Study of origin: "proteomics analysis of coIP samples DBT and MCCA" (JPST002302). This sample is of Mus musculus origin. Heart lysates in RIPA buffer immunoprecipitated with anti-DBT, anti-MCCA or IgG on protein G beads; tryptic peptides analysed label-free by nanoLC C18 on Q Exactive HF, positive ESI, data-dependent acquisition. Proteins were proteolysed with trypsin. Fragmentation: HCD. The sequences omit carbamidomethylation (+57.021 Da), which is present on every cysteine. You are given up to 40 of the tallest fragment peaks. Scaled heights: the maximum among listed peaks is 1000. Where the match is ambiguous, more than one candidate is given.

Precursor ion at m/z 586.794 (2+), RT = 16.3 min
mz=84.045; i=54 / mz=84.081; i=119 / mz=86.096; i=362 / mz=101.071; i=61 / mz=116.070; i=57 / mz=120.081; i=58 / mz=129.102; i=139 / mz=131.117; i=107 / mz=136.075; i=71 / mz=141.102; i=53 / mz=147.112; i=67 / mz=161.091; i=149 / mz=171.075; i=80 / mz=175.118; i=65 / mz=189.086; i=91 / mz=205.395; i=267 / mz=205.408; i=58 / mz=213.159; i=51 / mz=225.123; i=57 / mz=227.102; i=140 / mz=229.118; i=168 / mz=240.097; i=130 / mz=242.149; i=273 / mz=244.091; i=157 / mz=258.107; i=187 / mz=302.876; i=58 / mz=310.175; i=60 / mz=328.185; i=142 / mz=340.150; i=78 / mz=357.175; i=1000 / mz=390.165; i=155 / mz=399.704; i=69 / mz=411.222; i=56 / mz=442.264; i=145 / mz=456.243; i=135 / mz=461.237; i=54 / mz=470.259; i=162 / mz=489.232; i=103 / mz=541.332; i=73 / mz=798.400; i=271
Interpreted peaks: {"y1 +K": 147.112, "y2 +Y": 310.175, "y6": 798.400, "y6++": 399.704, "b2 +TS": 189.086, "y1-H2O": 129.102, "b2-H2O": 171.075, "b3-H2O": 258.107, "b4-H2O": 357.175, "a2": 161.091, "internal PEY": 390.165, "internal VPEY": 489.232, "E-H2O immonium": 84.045, "K-NH3 immonium": 84.081, "Y immonium": 136.075}
Peptide call: TSSVPEYVYK (prob. 0.90)
Formula: C54H81N11O18
Intensity explained: 47%
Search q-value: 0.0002
Protein: Plakophilin-2 (Pkp2, Q9CQ73)
Species: Mus musculus
Order taken from the database: T1-S2, S3-V4, P5-V8